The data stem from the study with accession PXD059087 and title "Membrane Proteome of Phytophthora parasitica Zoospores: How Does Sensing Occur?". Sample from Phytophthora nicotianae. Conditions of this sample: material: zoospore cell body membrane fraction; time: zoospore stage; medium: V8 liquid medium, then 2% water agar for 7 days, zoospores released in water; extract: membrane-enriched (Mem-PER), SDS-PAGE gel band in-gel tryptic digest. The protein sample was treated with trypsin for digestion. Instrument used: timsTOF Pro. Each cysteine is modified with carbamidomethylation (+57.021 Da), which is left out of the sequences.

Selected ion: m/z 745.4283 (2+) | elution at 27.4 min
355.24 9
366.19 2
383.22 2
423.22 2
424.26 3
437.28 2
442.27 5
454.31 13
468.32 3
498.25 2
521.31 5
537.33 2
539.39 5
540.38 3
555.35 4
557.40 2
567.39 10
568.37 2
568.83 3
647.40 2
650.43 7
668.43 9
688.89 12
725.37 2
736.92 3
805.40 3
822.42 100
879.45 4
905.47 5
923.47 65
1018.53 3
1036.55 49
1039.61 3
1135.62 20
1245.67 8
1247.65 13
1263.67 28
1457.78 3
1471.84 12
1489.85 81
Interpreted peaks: 383.22 y_3+ +HAR, 725.37 y_6+ +NLD, 822.42 y_7+ +P, 923.47 y_8+ +T, 1036.55 y_9+ +L, 1135.62 y_10+ +V, 1263.67 y_11+ +Q, 688.89 y_12++ +L, 355.24 b_3+ +LLQ, 454.31 b_4+ +V, 567.39 b_5+ +L, 668.43 b_6+ +T, 366.19 y_3-NH3+, 805.40 y_7-NH3+, 905.47 y_8-H2O+, 1018.53 y_9-H2O+, 1245.67 y_11-H2O+, 437.28 b_4-NH3+, 650.43 b_6-H2O+, 539.39 a_5+, 736.92 precursor-NH3++, 1489.85 precursor+, 442.27 int QVLT
Shortlist:
1. LLQVLTPNLDHAR (prob. 0.99)
Mods: none
Monoisotopic mass: 1488.8413 Da
Mass error: +0.5 ppm
Backbone bonds with an ion: 8 of 12
Precursor neutral mass: 1488.842 Da